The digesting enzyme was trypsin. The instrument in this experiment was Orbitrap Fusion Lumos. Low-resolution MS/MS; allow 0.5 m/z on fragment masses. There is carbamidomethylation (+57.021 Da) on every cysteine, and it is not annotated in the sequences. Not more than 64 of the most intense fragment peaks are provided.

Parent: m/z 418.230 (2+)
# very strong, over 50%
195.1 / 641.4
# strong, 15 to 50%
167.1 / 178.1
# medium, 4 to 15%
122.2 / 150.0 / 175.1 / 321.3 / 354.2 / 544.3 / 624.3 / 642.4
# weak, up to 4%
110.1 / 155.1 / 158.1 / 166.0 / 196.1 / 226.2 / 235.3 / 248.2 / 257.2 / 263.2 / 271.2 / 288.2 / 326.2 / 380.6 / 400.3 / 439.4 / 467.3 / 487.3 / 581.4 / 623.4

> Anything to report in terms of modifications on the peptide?
None.

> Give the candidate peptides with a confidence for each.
{"GHPGAQIR": 0.99}

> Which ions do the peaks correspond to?
641.4 y6+; 195.1 b2+; 167.1 a2+; 178.1 b2-NH3+; 544.3 y5+; 642.4 y6+ iso1; 175.1 y1+; 624.3 y6-NH3+; 110.1 H immonium; 288.2 y2+

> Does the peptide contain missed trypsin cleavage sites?
Missed cleavages: none.

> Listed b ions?
b2.

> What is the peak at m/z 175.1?
m/z 175.1 is assigned as y1+, that is, the last residue (R), charge 1+.